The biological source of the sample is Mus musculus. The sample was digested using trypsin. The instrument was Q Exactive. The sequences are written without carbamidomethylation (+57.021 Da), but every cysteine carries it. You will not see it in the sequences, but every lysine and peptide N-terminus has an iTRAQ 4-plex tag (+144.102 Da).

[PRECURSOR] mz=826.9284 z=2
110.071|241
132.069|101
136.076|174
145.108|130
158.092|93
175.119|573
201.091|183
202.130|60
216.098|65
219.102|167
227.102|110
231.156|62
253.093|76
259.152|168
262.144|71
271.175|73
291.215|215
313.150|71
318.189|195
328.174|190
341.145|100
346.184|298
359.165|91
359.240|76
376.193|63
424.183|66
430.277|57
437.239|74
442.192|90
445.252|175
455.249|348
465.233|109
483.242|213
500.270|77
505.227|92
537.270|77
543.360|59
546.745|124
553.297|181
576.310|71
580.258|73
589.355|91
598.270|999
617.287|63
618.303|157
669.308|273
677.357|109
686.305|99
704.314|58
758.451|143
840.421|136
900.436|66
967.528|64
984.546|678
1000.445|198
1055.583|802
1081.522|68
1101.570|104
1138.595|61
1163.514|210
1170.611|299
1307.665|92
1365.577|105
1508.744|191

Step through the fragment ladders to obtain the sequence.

With m/z 826.9284 and charge 2+, the precursor has a neutral mass of 1651.842 Da.

Reading the y ions from the C-terminus, with water plus a proton (19.018) as the start:
y1 175.119: +156.101 = R
y3 359.240: +184.121 = a gap consistent with A + L/I
y4 430.277: +71.037 = A
y5 543.360: +113.083 = L/I
y7 758.451: +215.091 = a gap consistent with N + T, or Q + S
y9 984.546: +226.095 = a gap consistent with E + P
y10 1055.583: +71.037 = A
y11 1170.611: +115.028 = D
y12 1307.665: +137.054 = H
The gap from the last y ion to the whole peptide (MH+) is 345.18, which corresponds to a gap consistent with N + S, after taking off the terminal +144.10

b series read N-terminus first; origin at a proton (1.007):
b1 202.130: +201.123 = G with the terminal +144.10
b2 259.152: +57.022 = G
b3 346.184: +87.032 = S
b4 483.242: +137.058 = H
b5 598.270: +115.028 = D
b6 669.308: +71.038 = A

Partial sequence: GGSHDA[gap 226.095][gap 215.091]LA[gap 184.121]R. Leu and Ile weigh the same, so both are written L.

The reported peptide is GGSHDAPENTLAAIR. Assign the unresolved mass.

226.095 Da is PE, whose residues add up to 226.095.
215.091 Da is NT, whose residues add up to 215.091.
184.121 Da is AI, whose residues add up to 184.121.
Its calculated mass is 1651.840 Da, and the precursor gives 1651.842.

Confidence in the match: 0.99
What each peak is:
175.119,y1
359.240,y3
430.277,y4
543.360,y5
758.451,y7
984.546,y9
1055.583,y10
1170.611,y11
1307.665,y12
202.130,b1
259.152,b2
346.184,b3
483.242,b4
598.270,b5
669.308,b6
505.227,b9 2+
158.092,y1-NH3
271.175,y2-NH3
967.528,y9-NH3
328.174,b3-H2O
465.233,b4-H2O
580.258,b5-H2O
546.745,b10-H2O 2+
231.156,a2
318.189,a3
455.249,a4
216.098,int(NT)
227.102,int(PE)
253.093,int(HD)
341.145,int(PEN)
442.192,int(PENT)
110.071,Imm-H
145.108,cleaved tag